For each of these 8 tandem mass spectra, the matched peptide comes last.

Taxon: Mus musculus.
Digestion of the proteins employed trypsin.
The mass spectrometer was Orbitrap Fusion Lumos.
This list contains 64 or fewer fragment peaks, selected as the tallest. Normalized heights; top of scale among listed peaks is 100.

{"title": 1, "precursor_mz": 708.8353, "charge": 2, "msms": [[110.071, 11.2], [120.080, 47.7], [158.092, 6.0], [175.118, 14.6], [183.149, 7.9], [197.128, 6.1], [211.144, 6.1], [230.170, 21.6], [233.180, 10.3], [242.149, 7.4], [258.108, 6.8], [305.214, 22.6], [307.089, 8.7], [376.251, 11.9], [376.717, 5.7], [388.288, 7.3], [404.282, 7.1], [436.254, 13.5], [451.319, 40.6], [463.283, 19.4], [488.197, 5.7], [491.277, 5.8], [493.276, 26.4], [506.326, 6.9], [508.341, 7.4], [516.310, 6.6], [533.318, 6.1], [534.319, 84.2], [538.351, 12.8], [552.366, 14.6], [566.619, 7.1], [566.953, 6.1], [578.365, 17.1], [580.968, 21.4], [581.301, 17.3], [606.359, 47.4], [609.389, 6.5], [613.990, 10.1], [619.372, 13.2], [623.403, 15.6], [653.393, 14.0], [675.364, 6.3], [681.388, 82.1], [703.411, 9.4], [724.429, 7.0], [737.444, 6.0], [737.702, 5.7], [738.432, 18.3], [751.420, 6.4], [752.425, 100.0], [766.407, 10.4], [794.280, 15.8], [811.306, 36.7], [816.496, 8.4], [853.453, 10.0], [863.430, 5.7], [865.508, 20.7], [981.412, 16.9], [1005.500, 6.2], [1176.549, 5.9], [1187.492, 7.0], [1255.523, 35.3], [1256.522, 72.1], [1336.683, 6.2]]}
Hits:
#1 [+304.2071]-MGIPIC[+45.9877]GAC[+45.9877]R, probability 90%
Protein: LIM and senescent cell antigen-like-containing domain protein 2 (Lims2, Q91XD2) | Taxon: Mus musculus
Peaks accounted for:
158.092	y1-17
175.118	y1
305.214	intact tag
307.089	y2-17
436.254	b1
493.276	b2
578.365	a3
606.359	b3
703.411	b4
794.280	y7-17
811.306	y7
816.496	b5
981.412	y9

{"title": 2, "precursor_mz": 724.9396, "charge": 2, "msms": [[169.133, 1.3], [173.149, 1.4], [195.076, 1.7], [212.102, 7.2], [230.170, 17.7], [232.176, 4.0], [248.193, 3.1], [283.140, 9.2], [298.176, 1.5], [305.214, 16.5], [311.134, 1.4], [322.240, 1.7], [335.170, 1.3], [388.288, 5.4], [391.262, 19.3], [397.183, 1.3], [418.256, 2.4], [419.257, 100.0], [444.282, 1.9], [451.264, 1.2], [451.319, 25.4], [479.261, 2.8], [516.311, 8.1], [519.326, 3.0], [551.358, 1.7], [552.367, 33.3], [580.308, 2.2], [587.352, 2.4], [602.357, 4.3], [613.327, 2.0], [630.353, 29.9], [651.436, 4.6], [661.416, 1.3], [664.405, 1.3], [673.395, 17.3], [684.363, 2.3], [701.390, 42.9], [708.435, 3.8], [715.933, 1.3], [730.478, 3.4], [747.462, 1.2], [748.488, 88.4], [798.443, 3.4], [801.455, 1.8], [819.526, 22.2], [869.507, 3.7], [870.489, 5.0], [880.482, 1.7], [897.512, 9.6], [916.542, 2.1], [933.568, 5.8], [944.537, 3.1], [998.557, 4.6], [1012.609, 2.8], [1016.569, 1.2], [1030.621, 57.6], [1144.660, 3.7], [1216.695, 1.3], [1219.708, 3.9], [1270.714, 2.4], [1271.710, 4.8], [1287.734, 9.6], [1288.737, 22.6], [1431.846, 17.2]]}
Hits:
#1 [+304.2071]-NPNAPVTK[+304.2071], probability 99%
Explained intensity: 79% | Cleavages seen: 7 of 7 | Protein: Pleckstrin homology domain-containing family A member 6 (Plekha6, Q7TQG1) | Taxon: Mus musculus
Peaks accounted for:
212.102	internal PN
283.140	internal PNA
298.176	internal PVT
305.214	intact tag
391.262	a1
419.257	b1
451.319	y1
479.261	internal PNAPV
516.311	b2
552.367	y2
580.308	internal PNAPVT
602.357	a3
613.327	b3-17
630.353	b3
651.436	y3
673.395	a4
684.363	b4-17
701.390	b4
715.933	precursor-18(2+)
730.478	y4-18
748.488	y4
798.443	b5
819.526	y5
880.482	b6-17
897.512	b6
916.542	y6-17
933.568	y6
998.557	b7
1012.609	y7-18
1030.621	y7

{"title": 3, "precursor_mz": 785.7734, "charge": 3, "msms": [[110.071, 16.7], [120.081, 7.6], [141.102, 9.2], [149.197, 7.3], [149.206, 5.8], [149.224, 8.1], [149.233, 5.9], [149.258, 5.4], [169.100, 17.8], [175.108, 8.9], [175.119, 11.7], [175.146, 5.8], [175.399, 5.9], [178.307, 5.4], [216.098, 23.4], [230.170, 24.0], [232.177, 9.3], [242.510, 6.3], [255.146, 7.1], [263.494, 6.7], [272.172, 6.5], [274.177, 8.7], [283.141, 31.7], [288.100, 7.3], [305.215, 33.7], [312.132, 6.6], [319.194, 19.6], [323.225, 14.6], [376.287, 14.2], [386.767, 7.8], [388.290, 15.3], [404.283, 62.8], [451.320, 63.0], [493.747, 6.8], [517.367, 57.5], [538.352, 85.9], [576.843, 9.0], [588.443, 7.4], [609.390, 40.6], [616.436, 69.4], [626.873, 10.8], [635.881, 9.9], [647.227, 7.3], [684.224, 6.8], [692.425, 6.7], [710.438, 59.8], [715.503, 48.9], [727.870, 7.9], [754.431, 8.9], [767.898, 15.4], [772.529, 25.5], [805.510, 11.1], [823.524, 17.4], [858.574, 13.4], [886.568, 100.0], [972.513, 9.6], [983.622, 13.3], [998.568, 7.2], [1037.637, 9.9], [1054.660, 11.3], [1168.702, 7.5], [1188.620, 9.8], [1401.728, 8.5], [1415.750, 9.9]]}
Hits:
#1 [+304.2071]-VIVVGNPANTNC[+45.9877]LTASK[+304.2071], probability 90%
Protein: Malate dehydrogenase, cytoplasmic (Mdh1, P14152) | Taxon: Mus musculus
Peaks accounted for:
216.098	internal NT
283.141	internal NPA
305.215	intact tag
376.287	a1
404.283	b1
451.320	y1
517.367	b2
538.352	y2
588.443	a3
609.390	y3
616.436	b3
647.227	internal PANTNC[+45.9877]
692.425	y4-18
710.438	y4
715.503	b4
772.529	b5
805.510	y5-18
823.524	y5
858.574	a6
886.568	b6
972.513	y6
983.622	b7
1037.637	b8-17
1054.660	b8
1168.702	b9

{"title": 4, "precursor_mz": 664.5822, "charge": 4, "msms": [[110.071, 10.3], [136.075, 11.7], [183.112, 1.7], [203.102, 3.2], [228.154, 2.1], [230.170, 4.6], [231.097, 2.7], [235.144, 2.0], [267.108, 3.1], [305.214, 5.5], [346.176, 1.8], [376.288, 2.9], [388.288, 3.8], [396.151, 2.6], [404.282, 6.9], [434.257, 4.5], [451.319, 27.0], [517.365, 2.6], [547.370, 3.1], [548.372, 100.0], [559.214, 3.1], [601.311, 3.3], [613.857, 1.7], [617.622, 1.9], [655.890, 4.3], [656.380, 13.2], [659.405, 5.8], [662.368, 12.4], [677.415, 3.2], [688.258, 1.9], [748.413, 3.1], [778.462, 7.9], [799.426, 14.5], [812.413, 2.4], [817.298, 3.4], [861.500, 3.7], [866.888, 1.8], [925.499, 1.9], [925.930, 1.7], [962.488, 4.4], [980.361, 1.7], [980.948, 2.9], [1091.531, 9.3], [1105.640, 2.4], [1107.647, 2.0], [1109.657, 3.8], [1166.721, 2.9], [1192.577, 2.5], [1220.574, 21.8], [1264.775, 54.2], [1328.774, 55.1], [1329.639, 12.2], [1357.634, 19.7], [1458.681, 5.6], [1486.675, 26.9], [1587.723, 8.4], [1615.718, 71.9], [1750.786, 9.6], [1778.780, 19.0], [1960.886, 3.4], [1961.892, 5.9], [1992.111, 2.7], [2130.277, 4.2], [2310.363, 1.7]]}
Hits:
#1 [+304.2071]-EVEHYEEHEEYVTEPK[+304.2071], probability 99%
Explained intensity: 68% | Cleavages seen: 14 of 15 | Protein: Titin (Ttn, A2ASS6) | Taxon: Mus musculus
Peaks accounted for:
110.071	immonium H
136.075	immonium Y
203.102	internal TE-28
231.097	internal TE
267.108	internal EH
305.214	intact tag
396.151	internal EEH
434.257	b1
451.319	y1
548.372	y2
559.214	internal EHYE
659.405	y3-18
662.368	b3
677.415	y3
778.462	y4
799.426	b4
962.488	b5
980.948	b13-18(2+)
1091.531	b6
1192.577	a7
1220.574	b7
1329.639	a8
1357.634	b8
1458.681	a9
1486.675	b9
1587.723	a10
1615.718	b10
1750.786	a11
1778.780	b11
1960.886	b13-18
1961.892	b13-18 13C

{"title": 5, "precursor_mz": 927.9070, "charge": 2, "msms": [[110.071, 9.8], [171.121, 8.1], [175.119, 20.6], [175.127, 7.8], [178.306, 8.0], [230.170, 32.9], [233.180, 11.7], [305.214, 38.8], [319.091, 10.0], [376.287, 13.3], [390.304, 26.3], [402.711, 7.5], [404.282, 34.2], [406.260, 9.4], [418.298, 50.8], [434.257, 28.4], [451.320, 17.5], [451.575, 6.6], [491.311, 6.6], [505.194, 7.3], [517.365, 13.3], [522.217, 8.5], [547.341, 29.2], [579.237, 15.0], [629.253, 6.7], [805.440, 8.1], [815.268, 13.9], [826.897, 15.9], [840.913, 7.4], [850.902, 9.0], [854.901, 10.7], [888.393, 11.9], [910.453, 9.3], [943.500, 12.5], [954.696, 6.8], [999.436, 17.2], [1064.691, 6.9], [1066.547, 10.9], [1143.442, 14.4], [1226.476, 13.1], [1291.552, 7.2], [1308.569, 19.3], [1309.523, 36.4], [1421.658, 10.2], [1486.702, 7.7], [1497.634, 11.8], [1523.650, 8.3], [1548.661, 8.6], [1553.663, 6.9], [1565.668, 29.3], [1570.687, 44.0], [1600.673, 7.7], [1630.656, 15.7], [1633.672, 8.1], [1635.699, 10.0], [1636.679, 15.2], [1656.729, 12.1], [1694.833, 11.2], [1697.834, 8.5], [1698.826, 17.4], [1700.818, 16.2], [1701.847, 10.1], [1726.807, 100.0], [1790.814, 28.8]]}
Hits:
#1 [+304.2071]-LM[+15.9949]M[+15.9949]LQSC[+45.9877]SGPTC[+45.9877]R, probability 90%
Protein: N-acetylglucosamine-6-sulfatase (Gns, Q8BFR4) | Taxon: Mus musculus
Peaks accounted for:
175.119	y1
305.214	intact tag
390.304	a1
418.298	b1
505.194	y4-17
522.217	y4
579.237	y5
815.268	y7
1143.442	y10
1226.476	y11-64

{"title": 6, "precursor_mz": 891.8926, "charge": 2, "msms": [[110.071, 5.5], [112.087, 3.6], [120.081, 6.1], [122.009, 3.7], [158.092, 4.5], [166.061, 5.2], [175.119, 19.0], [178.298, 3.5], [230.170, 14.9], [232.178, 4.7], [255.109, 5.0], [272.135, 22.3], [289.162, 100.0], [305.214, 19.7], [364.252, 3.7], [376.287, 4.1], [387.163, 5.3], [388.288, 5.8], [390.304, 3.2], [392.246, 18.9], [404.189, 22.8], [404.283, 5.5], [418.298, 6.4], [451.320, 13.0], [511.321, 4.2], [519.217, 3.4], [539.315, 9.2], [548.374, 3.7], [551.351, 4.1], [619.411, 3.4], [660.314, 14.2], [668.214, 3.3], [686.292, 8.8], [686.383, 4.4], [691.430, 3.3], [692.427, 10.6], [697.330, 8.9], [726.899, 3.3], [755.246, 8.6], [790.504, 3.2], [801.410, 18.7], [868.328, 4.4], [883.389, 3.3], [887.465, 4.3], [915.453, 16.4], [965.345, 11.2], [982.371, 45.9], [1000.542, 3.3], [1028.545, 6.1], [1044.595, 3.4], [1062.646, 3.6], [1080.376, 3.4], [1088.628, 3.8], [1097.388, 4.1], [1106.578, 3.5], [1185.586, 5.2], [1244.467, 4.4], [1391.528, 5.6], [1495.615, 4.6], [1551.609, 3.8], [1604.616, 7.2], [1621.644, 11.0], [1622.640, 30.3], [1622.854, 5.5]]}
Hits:
#1 [+304.2071]-SFFDNISC[+45.9877]DDNR, probability 90%
Protein: Protein LSM14 homolog A (Lsm14a, Q8K2F8) | Taxon: Mus musculus
Peaks accounted for:
112.087	immonium R-17
120.081	immonium F
158.092	y1-17
175.119	y1
272.135	y2-17
289.162	y2
305.214	intact tag
364.252	a1
387.163	y3-17
392.246	b1
404.189	y3
511.321	a2
519.217	y4
539.315	b2
668.214	y5
686.383	b3
755.246	y6
801.410	b4
868.328	y7
915.453	b5
965.345	y8-17
982.371	y8
1000.542	a6
1028.545	b6
1080.376	y9-17
1097.388	y9
1244.467	y10
1391.528	y11

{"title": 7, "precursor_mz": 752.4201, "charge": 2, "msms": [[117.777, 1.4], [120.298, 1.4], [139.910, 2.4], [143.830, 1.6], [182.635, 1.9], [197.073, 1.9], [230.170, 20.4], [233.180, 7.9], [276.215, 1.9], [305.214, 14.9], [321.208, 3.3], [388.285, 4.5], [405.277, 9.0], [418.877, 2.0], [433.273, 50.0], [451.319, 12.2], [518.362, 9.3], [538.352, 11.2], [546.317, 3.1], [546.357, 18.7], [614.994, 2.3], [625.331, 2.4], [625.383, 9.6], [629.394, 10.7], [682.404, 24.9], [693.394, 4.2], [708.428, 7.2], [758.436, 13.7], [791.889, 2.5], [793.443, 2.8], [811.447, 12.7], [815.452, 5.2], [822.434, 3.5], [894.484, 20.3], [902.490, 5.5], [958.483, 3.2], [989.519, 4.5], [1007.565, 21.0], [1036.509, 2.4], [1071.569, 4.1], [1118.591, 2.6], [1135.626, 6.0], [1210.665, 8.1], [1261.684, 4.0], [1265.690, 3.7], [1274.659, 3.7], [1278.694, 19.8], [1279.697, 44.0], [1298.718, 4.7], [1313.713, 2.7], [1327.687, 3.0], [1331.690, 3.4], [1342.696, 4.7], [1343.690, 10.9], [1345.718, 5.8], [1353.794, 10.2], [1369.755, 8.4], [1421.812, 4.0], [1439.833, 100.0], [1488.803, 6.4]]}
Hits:
#1 [+304.2071]-QLM[+15.9949]EGSSK[+304.2071], probability 99%
Explained intensity: 45% | Cleavages seen: 7 of 7 | Protein: 3-hydroxyisobutyryl-CoA hydrolase, mitochondrial (Hibch, Q8QZS1) | Taxon: Mus musculus
Peaks accounted for:
305.214	intact tag
405.277	a1
433.273	b1
451.319	y1
518.362	a2
538.352	y2
546.357	b2
625.383	y3
629.394	b3-64
682.404	y4
693.394	b3
758.436	b4-64
793.443	y5-18
811.447	y5
815.452	b5-64
822.434	b4
894.484	y6-64
902.490	b6-64
958.483	y6
989.519	b7-64
1007.565	y7-64
1071.569	y7

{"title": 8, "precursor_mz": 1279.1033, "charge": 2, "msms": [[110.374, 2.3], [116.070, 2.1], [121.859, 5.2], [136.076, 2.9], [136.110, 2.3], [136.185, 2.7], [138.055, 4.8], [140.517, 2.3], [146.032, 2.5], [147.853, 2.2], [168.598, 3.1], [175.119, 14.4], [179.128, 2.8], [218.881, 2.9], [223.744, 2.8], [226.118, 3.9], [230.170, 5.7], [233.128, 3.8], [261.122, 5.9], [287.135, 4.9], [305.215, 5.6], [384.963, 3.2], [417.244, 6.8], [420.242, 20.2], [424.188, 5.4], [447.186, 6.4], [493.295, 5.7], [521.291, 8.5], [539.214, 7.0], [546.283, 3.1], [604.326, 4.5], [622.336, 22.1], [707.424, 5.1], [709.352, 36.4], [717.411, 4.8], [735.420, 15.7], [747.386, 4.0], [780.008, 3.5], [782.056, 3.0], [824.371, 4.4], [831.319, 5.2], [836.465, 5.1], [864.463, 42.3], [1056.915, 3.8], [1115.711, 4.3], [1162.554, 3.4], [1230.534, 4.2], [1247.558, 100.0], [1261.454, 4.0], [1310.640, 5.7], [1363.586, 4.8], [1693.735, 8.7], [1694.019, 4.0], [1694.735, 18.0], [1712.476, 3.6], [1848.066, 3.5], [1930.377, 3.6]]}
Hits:
#1 [+304.2071]-DTTLEPYADPYYDYEIER, probability 99%
Explained intensity: 76% | Cleavages seen: 11 of 17 | Protein: Zinc finger CCCH domain-containing protein 18 (Zc3h18, Q0P678) | Taxon: Mus musculus
Peaks accounted for:
136.076	immonium Y
175.119	y1
233.128	internal PY-28
261.122	internal PY
287.135	y2-17
305.215	intact tag
417.244	y3
420.242	b1
424.188	internal PYY
447.186	internal PYAD
493.295	a2
521.291	b2
539.214	internal DPYY
546.283	y4
604.326	b3-18
622.336	b3
707.424	a4
709.352	y5
717.411	b4-18
735.420	b4
824.371	y6
831.319	internal PYYDYE
836.465	a5
864.463	b5
1230.534	y9-17
1247.558	y9
1310.640	b9
1693.735	y13